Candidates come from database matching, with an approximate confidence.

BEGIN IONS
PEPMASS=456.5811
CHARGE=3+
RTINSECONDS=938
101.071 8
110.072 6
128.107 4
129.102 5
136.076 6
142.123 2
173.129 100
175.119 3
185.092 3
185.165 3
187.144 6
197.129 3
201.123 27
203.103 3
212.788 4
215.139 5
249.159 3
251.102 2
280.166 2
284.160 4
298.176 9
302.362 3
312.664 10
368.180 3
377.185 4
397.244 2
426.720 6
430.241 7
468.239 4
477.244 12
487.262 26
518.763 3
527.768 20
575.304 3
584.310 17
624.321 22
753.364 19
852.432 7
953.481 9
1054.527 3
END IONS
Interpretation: TVITTVEHGPASR, probability 99%
Monoisotopic mass: 1366.7205 Da; Precursor error: +0.7 ppm; Intensity explained: 86%; Backbone bonds with an ion: 9 of 12; Protein match: Pilus assembly protein FimV (JBJ86_02165, A0AAN5PFT1); Position in protein: 162-174; Protein's organism: Legionella pneumophila; Observed mass: 1366.721 Da
Identified fragments: 173.129 is a_2; 201.123 is b_2; 487.262 is y_5; 624.321 is y_6; 527.768 is y_10++; 753.364 is y_7; 584.310 is y_11++; 477.244 is y_9++; 312.664 is y_6++; 953.481 is y_9; 852.432 is y_8; 430.241 is y_4; 187.144 is int IT-CO; 110.072 is H immonium; 426.720 is y_8++; 215.139 is int IT; 468.239 is y_9-H2O++; 377.185 is y_7++; 197.129 is int IT-H2O; 175.119 is y_1; 518.763 is y_10-H2O++; 575.304 is y_11-H2O++; 203.103 is int TT; 185.092 is int TT-H2O; 1054.527 is y_10; 368.180 is y_7-H2O++; 397.244 is b_4-H2O

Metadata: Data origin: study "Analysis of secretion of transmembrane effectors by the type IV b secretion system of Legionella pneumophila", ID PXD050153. Sample source (organism): Legionella pneumophila. The digesting enzyme was trypsin. Fragmentation was carried out by HCD, with Q Exactive as the instrument.